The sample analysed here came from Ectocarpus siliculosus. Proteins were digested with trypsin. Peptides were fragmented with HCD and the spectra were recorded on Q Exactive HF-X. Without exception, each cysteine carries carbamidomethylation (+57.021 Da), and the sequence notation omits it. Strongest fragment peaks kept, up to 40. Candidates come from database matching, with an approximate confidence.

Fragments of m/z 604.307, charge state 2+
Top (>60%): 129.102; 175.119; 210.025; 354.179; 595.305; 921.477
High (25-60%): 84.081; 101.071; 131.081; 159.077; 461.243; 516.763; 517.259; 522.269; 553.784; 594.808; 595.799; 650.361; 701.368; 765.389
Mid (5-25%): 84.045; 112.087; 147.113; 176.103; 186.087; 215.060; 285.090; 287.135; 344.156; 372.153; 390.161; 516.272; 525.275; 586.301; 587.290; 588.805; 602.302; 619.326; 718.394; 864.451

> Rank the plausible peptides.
{"TGQGVDKAFER": 0.99}

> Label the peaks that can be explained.
y1 175.119, y8 921.477, precursor-H2O^2 595.305, y6 765.389, precursor-NH3^2 595.799, y9-NH3^2 516.763, Q immonium 101.071, y10^2 553.784, b2 159.077, a2 131.081, y5 650.361, y8^2 461.243, y4 522.269, K-NH3 immonium 84.081, y9-H2O^2 516.272, y9^2 525.275, b3 287.135, y7 864.451, E-H2O immonium 84.045, R-NH3 immonium 112.087, b4 344.156, int GQ 186.087

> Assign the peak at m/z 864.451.
m/z 864.451 is y7: the last 7 residues (VDKAFER), charge 1+.

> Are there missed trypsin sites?
1; cleavage was missed after K7.